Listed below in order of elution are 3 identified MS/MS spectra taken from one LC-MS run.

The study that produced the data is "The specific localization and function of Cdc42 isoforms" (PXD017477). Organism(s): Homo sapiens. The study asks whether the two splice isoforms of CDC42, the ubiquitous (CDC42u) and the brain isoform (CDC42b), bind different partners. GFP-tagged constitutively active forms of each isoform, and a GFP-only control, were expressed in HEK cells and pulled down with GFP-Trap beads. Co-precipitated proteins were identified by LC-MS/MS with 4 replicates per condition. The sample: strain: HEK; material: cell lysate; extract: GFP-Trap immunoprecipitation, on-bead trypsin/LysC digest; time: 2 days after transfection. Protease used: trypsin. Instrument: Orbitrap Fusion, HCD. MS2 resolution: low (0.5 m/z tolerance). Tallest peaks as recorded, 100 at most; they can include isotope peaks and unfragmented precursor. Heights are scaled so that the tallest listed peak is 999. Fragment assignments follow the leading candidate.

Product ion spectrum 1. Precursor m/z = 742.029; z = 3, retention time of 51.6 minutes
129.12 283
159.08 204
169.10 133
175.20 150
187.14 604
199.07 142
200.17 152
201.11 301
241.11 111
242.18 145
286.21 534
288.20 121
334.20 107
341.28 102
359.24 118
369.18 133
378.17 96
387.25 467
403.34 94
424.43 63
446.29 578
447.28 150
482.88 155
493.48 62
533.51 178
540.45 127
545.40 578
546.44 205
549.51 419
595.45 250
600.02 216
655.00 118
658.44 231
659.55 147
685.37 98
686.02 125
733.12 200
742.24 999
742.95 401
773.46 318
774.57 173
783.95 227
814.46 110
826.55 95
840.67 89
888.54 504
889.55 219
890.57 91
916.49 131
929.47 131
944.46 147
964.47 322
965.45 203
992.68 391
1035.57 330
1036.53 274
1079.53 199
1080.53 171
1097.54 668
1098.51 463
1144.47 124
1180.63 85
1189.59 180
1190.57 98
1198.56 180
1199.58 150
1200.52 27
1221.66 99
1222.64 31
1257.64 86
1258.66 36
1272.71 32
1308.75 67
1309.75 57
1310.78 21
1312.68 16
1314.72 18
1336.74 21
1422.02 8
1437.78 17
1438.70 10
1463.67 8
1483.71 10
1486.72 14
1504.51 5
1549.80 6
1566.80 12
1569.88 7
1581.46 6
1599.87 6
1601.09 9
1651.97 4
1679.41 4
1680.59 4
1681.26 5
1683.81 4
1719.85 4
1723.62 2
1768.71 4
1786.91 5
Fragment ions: 175.20 -> y1 +R | 288.20 -> y2 +L | 359.24 -> y3 +A | 446.29 -> y4 +S | 545.40 -> y5 +V | 658.44 -> y6 +L | 773.46 -> y7 +D | 387.25 -> y7(2+) | 888.54 -> y8 +D | 1035.57 -> y9 +F | 1221.66 -> y11 +GE | 1308.75 -> y12 +S | 655.00 -> y12(2+) | 1437.78 -> y13 +E | 200.17 -> b2 +KA | 286.21 -> b5(2+) +KEN | 916.49 -> b8 +SEE | 1189.59 -> b11 +SGE | 595.45 -> b11(2+) | 1336.74 -> b12 +F | 840.67 -> b15(2+) +DDL | 341.28 -> y3-18 | 783.95 -> y14(2+) or b14(2+) | 447.28 -> y4+i | 546.44 -> y5+i | 774.57 -> y7+i | 889.55 -> y8+i | 1036.53 -> y9+i | 1190.57 -> b11+i | 1222.64 -> y11+i | 1309.75 -> y12+i | 1438.70 -> y13+i
Peptide call: KAKENSEESGEFDDLVSALR
Confidence: near certain, 99%
Alternative assignments: none in contention
PTMs: none | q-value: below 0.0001 | Species: Homo sapiens | Stretches of unproven order: K1-A2, K3-N5, S6-E7, G10-E11

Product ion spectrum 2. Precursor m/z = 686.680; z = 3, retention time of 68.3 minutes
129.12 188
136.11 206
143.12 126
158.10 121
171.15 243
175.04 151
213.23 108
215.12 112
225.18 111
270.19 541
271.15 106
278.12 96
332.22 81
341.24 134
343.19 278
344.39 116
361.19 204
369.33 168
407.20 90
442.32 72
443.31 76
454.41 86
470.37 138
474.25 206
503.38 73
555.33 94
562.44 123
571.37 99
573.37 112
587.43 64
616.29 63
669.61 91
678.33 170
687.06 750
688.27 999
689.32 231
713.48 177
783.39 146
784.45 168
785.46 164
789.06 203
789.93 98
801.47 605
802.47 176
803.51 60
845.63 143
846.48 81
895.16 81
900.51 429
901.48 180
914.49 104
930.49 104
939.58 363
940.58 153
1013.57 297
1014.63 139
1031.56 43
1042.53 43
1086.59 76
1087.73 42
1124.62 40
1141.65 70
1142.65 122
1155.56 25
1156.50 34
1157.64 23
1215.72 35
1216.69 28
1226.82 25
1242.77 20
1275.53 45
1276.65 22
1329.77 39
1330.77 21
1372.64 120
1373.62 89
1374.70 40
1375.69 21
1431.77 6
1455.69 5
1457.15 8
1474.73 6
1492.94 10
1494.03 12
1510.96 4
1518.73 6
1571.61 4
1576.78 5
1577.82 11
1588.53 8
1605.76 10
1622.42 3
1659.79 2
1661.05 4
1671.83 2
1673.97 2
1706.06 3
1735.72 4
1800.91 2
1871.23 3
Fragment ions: 332.22 -> y3 +NAK | 783.39 -> y7 | 930.49 -> y8 +F | 1275.53 -> y11 +CNQ | 1372.64 -> y12 +P | 1576.78 -> y14 +GF | 789.06 -> y14(2+) | 845.63 -> y15(2+) +L | 895.16 -> y16(2+) +V | 171.15 -> b2 +GL | 270.19 -> b3 +V | 369.33 -> b4 +V | 129.12 -> y1-18 | 571.37 -> y5-18 | 1155.56 -> y10-17 | 143.12 -> a2 | 341.24 -> a4 | 1276.65 -> y11+i | 1373.62 -> y12+i
Peptide call: GLVVLGFPCNQFGHQENAK
Confidence: very likely, 90%
Alternative assignments: none in contention
Species: Homo sapiens

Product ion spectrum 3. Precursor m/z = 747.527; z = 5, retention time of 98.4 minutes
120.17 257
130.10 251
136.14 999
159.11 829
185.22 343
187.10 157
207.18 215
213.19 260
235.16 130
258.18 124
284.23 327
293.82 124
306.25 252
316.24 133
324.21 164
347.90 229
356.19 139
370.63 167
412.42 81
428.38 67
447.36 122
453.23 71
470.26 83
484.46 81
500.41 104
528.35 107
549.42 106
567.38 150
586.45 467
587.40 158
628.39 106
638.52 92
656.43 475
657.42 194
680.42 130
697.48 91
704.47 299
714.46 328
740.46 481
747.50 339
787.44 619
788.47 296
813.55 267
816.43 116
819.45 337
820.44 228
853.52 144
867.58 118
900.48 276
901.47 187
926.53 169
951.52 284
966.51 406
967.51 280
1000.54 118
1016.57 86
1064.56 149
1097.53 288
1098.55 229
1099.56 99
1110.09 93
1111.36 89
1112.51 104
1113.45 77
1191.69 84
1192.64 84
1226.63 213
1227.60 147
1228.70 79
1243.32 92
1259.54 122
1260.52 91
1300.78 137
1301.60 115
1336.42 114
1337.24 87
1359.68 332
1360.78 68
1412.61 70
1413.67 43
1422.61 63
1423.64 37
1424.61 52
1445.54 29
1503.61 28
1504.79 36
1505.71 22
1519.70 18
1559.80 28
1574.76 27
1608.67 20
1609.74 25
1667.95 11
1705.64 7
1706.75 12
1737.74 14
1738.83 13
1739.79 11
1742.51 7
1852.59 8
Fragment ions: 284.23 -> y2 +HK | 447.36 -> y3 +Y | 704.47 -> y6 +GSL | 819.45 -> y7 +D | 966.51 -> y8 +F | 1097.53 -> y9 +M | 549.42 -> y9(2+) | 1226.63 -> y10 +E | 1412.61 -> y11 +W | 1559.80 -> y12 +F | 1110.09 -> y17(2+) | 740.46 -> y17(3+) | 1191.69 -> y18(2+) +Y | 1243.32 -> y19(2+) +C | 1300.78 -> y20(2+) +D | 867.58 -> y20(3+) | 1336.42 -> y21(2+) +A | 187.10 -> b2 +SV | 324.21 -> b3 +H | 528.35 -> b5 +GF | 656.43 -> b6 +Q | 787.44 -> b7 +M | 900.48 -> b8 +L | 130.10 -> y1-17 | 306.25 -> b3-18 | 628.39 -> a6 | 120.17 -> imm. F | 136.14 -> imm. Y | 159.11 -> imm. W | 657.42 -> b6+i | 788.47 -> b7+i | 820.44 -> y7+i | 901.47 -> b8+i | 967.51 -> y8+i | 1098.55 -> y9+i | 1227.60 -> y10+i | 1413.67 -> y11+i
Peptide call: SVHGFQMLYADCYMNREEFWEMFDGSLYHK
Confidence: very likely, 90%
Alternative assignments: none in contention
Species: Homo sapiens